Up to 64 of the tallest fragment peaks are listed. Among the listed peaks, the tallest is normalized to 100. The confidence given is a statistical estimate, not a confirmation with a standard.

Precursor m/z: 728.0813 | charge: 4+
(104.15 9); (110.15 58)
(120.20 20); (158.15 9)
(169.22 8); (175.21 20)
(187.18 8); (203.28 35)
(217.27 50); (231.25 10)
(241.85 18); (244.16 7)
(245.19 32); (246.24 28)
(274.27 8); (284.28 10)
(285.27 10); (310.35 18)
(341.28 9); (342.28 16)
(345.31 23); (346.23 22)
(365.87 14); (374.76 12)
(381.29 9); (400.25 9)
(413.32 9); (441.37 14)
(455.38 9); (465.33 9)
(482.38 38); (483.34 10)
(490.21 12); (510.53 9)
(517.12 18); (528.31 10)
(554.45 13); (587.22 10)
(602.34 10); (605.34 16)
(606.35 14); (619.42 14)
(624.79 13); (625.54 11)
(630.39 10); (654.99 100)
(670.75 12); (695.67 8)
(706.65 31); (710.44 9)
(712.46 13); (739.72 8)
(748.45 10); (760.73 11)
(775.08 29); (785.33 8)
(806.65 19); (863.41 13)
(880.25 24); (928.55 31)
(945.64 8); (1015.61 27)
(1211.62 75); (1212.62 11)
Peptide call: MVDFHGWM(ox)MPLHYGSQLDEHHAVR
Match probability: 0.60
Alternative assignments: MVDFHGWM(ox)MPLHYGSQIDEHHAVR (0.30)
Observed mass: 2908.296 Da
Peaks accounted for for the first candidate:
104.15 Imm-M
110.15 Imm-H
120.20 Imm-F
158.15 y1-NH3
175.21 y1
203.28 a2
231.25 b2
241.85 y4 2+
274.27 y2
310.35 y5 2+
345.31 y3
374.76 y6 2+
465.33 y4-NH3 or a4
482.38 y4
483.34 y4 isotope
517.12 y13 3+
602.34 y5-NH3 or a5
619.42 y5
630.39 b5
706.65 y12 2+
748.45 y6
775.08 y13 2+
806.65 y20 3+
863.41 y7
880.25 y15 2+
945.64 y16 2+

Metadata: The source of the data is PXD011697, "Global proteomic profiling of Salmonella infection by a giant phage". The sample: organism: Salmonella enterica serovar Typhimurium; material: cells; medium: M9CA medium with glucose. Peptides were generated by digestion with trypsin. Note that the instrument was Orbitrap Fusion Lumos. Fragments were measured at unit resolution, so match them within 0.5 m/z.